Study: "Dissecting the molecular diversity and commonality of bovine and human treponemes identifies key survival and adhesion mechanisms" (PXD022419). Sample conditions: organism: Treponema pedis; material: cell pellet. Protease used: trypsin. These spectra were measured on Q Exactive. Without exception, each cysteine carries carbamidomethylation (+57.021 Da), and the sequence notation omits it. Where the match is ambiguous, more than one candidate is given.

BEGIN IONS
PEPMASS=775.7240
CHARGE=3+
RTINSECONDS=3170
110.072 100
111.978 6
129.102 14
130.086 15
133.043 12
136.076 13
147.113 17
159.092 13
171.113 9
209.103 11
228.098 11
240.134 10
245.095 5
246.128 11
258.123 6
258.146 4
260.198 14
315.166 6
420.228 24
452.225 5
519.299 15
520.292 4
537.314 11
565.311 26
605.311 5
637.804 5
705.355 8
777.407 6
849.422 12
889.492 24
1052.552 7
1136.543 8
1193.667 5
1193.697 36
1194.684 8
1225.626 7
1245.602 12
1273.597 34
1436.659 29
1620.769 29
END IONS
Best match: IGSVAHPM[+15.9949]TPEHYIAWVCLK, 99%
Calculated monoisotopic mass: 2324.1446 Da
Precursor error: +2.4 ppm
Precursor neutral mass: 2324.150 Da
Identified fragments: 110.07 is immonium H, 129.10 is y1-H2O, 130.09 is y1-NH3, 133.04 is immonium C(cam), 136.08 is immonium Y, 147.11 is y1, 159.09 is immonium W, 171.11 is b2, 209.10 is int AH, 240.13 is b3-H2O, 245.10 is int PM[+15.9949], 258.12 is int AW, 258.15 is b3, 260.20 is y2, 315.17 is int GSVA, 420.23 is y3, 519.30 is y4, 537.31 is a6, 565.31 is b6, 889.49 is y7, 1052.55 is y8, 1136.54 is b11, 1245.60 is a12, 1273.60 is b12, 1436.66 is b13, 1620.77 is b15